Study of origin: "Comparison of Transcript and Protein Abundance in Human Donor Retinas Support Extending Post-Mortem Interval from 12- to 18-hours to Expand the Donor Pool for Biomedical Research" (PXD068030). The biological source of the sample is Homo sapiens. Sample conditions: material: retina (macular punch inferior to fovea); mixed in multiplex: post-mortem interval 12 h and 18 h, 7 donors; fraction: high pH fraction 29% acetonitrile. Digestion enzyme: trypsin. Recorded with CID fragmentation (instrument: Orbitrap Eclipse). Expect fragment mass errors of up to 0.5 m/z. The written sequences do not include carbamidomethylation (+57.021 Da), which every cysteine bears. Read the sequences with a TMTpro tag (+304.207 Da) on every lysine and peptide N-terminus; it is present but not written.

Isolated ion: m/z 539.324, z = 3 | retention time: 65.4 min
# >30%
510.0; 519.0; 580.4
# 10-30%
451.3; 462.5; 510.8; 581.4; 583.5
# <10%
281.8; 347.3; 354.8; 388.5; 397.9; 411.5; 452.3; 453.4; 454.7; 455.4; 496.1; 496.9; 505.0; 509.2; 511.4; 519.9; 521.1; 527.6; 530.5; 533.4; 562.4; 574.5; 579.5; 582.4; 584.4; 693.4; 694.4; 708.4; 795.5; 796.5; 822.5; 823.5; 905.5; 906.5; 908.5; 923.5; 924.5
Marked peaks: 451.3 y1; 693.4 y3; 347.3 y3++; 822.5 y4; 452.3 b1; 397.9 b4++; 923.5 b5; 462.5 b5++; 583.5 b7++; 905.5 b5-H2O; 453.4 b5-H2O++; 510.0 b6-H2O++ or y6-H2O++; 519.0 y6++ or b6++; 580.4 y2 or b2; 694.4 y3 isotope; 823.5 y4 isotope; 924.5 b5 isotope
Putative peptide: FQTLELEK
How sure: 0.60
Runners-up: QFLETIEK, 0.15
Another sequence also explains some of the peaks.